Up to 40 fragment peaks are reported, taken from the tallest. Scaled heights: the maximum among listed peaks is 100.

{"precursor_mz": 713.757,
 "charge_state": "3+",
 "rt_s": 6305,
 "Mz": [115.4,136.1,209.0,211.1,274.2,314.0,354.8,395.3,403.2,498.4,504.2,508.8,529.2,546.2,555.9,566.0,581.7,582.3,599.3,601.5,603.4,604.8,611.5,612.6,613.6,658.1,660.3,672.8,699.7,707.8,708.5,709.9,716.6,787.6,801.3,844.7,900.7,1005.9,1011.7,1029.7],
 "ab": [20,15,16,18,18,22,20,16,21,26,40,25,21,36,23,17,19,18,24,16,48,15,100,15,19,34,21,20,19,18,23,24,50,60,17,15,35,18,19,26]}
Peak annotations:
- 274.2: y2
- 403.2: y3
- 504.2: y4
- 603.4: y5
- 787.6: y7
- 900.7: y8
- 555.9: y10++
- 599.3: y11++
- 498.4: b4
- 611.5: b5
- 708.5: b6
- 354.8: b6++
- 1029.7: b9
- 1011.7: b9-H2O
- 716.6: y6 or y13++
- 612.6: b5 iso1
ID: LRDIIPFSSPIIALVTEVR
Reliability: secure
PTMs: none
Monoisotopic mass: 2138.2463 Da
Explained intensity: 53%
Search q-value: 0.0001

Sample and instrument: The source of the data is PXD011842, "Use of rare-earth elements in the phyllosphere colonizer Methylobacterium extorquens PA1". Source species: Methylorubrum extorquens PA1. Experimental condition: strain: PA1; material: bacterial cells; setting: in planta (Arabidopsis thaliana phyllosphere). Protein cleavage by trypsin. Instrument = Orbitrap Fusion; fragmentation = HCD. Fragment m/z values are accurate only to about 0.5.